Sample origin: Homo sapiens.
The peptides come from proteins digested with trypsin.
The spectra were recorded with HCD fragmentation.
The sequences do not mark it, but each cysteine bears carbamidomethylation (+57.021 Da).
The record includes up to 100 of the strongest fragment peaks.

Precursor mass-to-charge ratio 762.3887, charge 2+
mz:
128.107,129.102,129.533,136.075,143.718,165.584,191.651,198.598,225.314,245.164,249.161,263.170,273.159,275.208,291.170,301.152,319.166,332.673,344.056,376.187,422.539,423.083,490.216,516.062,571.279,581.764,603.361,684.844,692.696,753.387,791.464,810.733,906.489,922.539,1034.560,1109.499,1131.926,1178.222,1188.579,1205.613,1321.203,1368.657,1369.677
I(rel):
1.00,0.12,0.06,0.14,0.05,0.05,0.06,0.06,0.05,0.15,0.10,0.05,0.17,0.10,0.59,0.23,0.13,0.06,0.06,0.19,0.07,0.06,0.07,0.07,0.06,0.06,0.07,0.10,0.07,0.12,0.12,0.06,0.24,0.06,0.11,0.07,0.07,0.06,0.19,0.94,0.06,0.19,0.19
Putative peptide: (ac)-IYGNQDTSSQLKK
Posterior probability: 99%
Modifications: acetylation on the N-terminus
Formula: C65H106N18O24
Theoretical neutral mass: 1522.7627 Da
Precursor mass error: +0.1 ppm
Explained intensity: 64%
Protein: Inter-alpha-trypsin inhibitor heavy chain H2 (ITIH2, P19823)
Residues: 476-488
Organism: Homo sapiens
Neutral mass: 1522.763 Da
Fragment ions: {"y(2)+": 275.208, "y(7)+": 791.464, "y(8)+": 906.489, "y(11)+": 1205.613, "y(12)++": 684.844, "b(2)+": 319.166, "b(3)+": 376.187, "y(1)-H2O+": 129.102, "y(11)-NH3+": 1188.579, "b(2)-H2O+": 301.152, "a(1)+": 128.107, "a(2)+": 291.170, "precursor-H2O++": 753.387, "imm Y": 136.075}